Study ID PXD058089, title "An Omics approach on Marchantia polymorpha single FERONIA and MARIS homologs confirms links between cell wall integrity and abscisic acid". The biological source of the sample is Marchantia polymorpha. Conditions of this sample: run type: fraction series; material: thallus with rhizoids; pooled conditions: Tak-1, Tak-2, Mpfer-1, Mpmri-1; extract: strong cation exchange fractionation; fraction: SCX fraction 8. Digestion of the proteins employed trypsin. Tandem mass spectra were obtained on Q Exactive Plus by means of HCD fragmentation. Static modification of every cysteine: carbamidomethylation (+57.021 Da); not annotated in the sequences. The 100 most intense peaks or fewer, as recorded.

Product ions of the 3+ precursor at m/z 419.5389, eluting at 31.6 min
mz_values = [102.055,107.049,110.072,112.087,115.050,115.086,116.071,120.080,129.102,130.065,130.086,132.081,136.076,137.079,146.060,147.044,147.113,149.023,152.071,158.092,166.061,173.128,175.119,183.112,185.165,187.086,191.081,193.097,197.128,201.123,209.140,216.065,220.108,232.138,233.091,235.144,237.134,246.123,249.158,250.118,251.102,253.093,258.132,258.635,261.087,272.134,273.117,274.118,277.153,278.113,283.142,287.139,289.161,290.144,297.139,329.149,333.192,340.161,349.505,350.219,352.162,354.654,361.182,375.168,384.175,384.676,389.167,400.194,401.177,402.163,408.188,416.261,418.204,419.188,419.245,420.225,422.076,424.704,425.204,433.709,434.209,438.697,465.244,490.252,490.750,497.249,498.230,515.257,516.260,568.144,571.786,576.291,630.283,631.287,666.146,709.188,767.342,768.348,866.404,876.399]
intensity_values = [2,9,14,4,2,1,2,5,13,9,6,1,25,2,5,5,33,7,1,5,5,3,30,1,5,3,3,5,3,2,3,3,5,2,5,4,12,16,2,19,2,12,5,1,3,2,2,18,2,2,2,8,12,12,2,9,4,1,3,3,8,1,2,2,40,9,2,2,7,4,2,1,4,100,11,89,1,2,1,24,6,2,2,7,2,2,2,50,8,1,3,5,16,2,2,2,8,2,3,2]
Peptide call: NYIVHDPENR
Probability: 0.99
Other contenders: none
Mass error: +0.3 ppm | Intensity explained: 45% | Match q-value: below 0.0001 | Residues the ladder does not order: P7-E8
Fragment assignments: 175.119: y1, 289.161: y2, 515.257: y4, 258.132: y4(2+), 630.283: y5, 767.342: y6, 384.175: y6(2+), 866.404: y7, 433.709: y7(2+), 490.252: y8(2+), 571.786: y9(2+), 278.113: b2, 158.092: y1-17, 272.134: y2-17, 400.194: y3-18, 401.177: y3-17, 497.249: y4-18, 498.230: y4-17, 375.168: y6-18(2+), 424.704: y7-18(2+), 261.087: b2-17, 250.118: a2, 209.140: int. VH-28, 237.134: int. VH, 249.158: int. YI-28, 253.093: int. HD, 277.153: int. YI, 350.219: int. IVH, 352.162: int. VHD, 465.244: int. IVHD, 102.055: imm(E), 110.072: imm(H), 112.087: imm(R-17), 136.076: imm(Y), 137.079: imm(Y) iso1, 258.635: y4(2+) iso1, 384.676: y6(2+) iso1, 425.204: y7-18(2+) iso1, 434.209: y7(2+) iso1, 490.750: y8(2+) iso1, 516.260: y4 iso1, 631.287: y5 iso1, 768.348: y6 iso1